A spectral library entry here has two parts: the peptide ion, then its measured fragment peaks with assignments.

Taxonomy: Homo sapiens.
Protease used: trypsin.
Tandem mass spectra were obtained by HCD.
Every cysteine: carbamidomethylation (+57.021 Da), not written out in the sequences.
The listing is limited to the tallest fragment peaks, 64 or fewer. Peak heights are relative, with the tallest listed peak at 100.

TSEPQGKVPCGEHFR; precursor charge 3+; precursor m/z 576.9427
101.071  26 immonium Q
102.055  37 immonium E
110.072  51 immonium H
115.087  10
120.081  14 immonium F
127.050  10
129.102  60
130.086  7
136.076  19
143.081  9
147.058  9
147.076  9
147.113  18
161.092  21 a2
171.076  46 b2-H2O
173.128  9
175.119  14 y1
186.124  11 int. GK
189.086  29 b2
198.123  10 int. PQ-CO
199.071  13
212.103  8
216.097  8
223.107  18
226.118  30 int. PQ
230.112  11
272.171  12
300.119  25 b3-H2O
320.170  7
337.148  9
348.165  20
355.069  7
411.235  16 int. PQGK
422.755  7
451.700  36 y7(2+)
459.246  11 y3
459.554  7
459.890  8
471.235  53 y12(3+)
492.293  16
508.245  17
510.301  15 int. PQGKV
570.939  14 precursor-H2O(3+)
593.797  17 y10(2+)
621.333  8
640.315  8
645.309  15 y5
648.814  8 y11-H2O(2+)
649.313  17 y11-NH3(2+)
649.806  9
658.323  10
663.306  8
688.828  9
706.347  51 y12(2+)
714.324  7
736.357  24
767.351  11
804.399  31
805.391  13
902.393  100 y7
1001.460  17 y8
1002.450  7
1186.566  12 y10
1188.544  9
Match confidence: confident

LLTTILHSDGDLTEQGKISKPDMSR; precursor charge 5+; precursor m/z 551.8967
104.054  25 immonium M
110.072  54 immonium H
120.082  16
129.103  25
133.129  17
158.101  19
175.109  11 int. TT-CO
186.125  26 int. GK
187.146  12 int. LT-CO
199.182  100 a2
203.104  15 int. TT
203.123  52
215.140  8 int. LT
227.177  21 b2
233.166  9
251.152  10 int. LH
256.181  12
276.104  33
298.178  13
303.142  23 y5(2+)
393.196  18 y3
492.926  9 y13(3+)
493.260  9 y13(3+) M+1
511.355  26
531.290  13 y9(2+)
553.534  10
559.804  10 y10(2+)
560.308  10 y10(2+) M+1
578.292  12
596.646  10
596.977  15
598.654  11
605.276  40 y5
607.815  9
608.062  11
615.320  15 y11-NH3(2+)
623.832  10 y11(2+)
624.333  16
628.823  11
633.078  19
633.326  42
652.999  11
655.652  10
658.671  20
659.005  33
660.677  19
688.360  25 y12(2+)
691.690  15
692.362  25
695.672  9
701.007  32 y19(3+)
738.700  9 y20(3+)
738.882  21 y13(2+)
776.401  13 y21(3+)
776.735  21 y21(3+) M+1
795.412  9 y14(2+)
810.079  11 y22(3+)
820.403  17 y7
825.934  10
933.485  12 y8
934.476  12
940.452  19
982.479  14 y18(2+)
1053.517  11
Match confidence: confident